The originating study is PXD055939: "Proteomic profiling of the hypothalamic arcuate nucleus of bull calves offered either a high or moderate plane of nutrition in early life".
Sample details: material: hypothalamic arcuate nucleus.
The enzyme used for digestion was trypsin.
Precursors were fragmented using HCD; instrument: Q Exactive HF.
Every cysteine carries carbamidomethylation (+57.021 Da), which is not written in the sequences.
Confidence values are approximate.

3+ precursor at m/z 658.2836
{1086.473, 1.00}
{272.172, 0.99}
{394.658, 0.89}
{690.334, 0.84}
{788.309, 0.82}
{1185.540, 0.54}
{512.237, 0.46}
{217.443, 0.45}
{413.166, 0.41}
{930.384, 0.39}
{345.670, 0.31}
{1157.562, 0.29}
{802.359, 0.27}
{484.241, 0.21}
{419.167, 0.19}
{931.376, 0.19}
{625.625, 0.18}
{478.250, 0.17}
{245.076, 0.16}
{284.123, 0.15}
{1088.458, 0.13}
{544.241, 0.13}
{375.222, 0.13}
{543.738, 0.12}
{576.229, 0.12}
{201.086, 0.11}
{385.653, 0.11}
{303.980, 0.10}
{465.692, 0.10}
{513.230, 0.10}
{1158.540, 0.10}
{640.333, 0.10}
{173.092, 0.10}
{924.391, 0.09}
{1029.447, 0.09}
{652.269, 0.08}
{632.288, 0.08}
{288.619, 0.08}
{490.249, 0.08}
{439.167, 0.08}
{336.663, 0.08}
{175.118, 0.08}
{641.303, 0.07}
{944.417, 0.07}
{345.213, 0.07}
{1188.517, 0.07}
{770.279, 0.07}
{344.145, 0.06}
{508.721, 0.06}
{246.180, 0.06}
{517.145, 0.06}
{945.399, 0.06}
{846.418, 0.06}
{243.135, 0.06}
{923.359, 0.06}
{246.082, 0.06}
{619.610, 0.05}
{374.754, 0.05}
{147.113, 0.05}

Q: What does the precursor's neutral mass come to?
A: 1971.829 Da, from (m/z − 1.00728) × 3.

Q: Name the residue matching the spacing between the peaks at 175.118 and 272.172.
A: Taking the difference yields 97.054, in agreement with proline (P), residue mass 97.053.

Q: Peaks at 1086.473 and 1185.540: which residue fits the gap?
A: Difference 99.067, in line with valine (V) (residue mass 99.068).

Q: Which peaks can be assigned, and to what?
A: 173.092 = a2; 175.118 = y1; 201.086 = b2; 272.172 = y2; 288.619 = y4²⁺; 345.670 = y6-H3PO4²⁺; 385.653 = y6-H2O²⁺; 394.658 = y6²⁺; 439.167 = y3; 465.692 = b8²⁺; 478.250 = y4-H3PO4; 513.230 = y9-H2O²⁺; 517.145 = PDHS(+79.97) internal; 543.738 = b10²⁺; 544.241 = b10²⁺ M+1; 576.229 = y4; 625.625 = precursor-H3PO4³⁺; 690.334 = y6-H3PO4; 788.309 = y6; 802.359 = b15-H3PO4²⁺; 846.418 = y8-H3PO4; 930.384 = b8; 1029.447 = b9; 1086.473 = b10; 1185.540 = b11

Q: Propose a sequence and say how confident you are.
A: AEEEREGEVGVPDHS(+79.97)PR
Reliability: 98%

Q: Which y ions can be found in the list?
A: y1, y2, y3, y4 and y6.

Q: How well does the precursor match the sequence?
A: The error is -1.7 ppm relative to the theoretical m/z of 658.2847.

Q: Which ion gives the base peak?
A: You are looking at b10 at m/z 1086.473, which corresponds to the first 10 residues (AEEEREGEVG), charge 1+.